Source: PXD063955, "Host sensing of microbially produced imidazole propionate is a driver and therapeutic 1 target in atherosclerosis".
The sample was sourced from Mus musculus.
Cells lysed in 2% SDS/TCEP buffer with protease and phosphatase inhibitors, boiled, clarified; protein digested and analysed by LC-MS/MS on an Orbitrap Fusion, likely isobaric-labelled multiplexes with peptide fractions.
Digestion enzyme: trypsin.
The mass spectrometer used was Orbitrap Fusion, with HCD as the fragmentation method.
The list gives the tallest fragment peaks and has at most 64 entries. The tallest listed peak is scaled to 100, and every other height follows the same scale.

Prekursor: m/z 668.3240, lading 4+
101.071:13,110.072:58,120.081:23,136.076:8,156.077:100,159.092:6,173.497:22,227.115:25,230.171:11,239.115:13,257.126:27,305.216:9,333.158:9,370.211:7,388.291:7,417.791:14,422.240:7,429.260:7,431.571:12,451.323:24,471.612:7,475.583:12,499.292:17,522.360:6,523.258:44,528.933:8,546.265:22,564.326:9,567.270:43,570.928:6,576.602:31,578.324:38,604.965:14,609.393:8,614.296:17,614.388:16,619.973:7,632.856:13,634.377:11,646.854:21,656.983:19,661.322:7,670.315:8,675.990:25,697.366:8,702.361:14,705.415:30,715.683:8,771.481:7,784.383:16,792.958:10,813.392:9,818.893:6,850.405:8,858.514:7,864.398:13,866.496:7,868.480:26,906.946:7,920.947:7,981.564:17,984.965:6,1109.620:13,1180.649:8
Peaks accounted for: y1+ = 156.08, y2+ = 257.13, y3+ = 370.21, y6+ = 702.36, b4++ = 578.32, b5++ = 646.85, b5+++ = 431.57, b7++ = 784.38, b7+++ = 523.26, b8++ = 864.40, b8+++ = 576.60, b9++ = 920.95, b9+++ = 614.30, b10++ = 984.97, b10+++ = 656.98, b11+++ = 675.99, y2-H2O+ = 239.12, y7-NH3+ = 813.39, internal QGF = 333.16, immonium Q = 101.07, immonium H = 110.07, immonium F = 120.08, cleaved tag = 305.22
ID: [TMTpro]-K[TMTpro]EC[Carbamidomethyl]EHC[Carbamidomethyl]DC[Carbamidomethyl]LQGFQLTH (confident)
Modifications: a TMTpro tag on the N-terminus, a TMTpro tag on K1, carbamidomethylation on C3, carbamidomethylation on C6 and carbamidomethylation on C8 | Elemental formula: C100[13C]14H178N28[15N]4O35S3 | Mass error: +0.9 ppm | Bonds covered: 10 of 15 | Source protein: Tubulin beta-6 chain (Tubb6, Q922F4) | Protein positions: 122-137 | Cleavage: one end was not made by the enzyme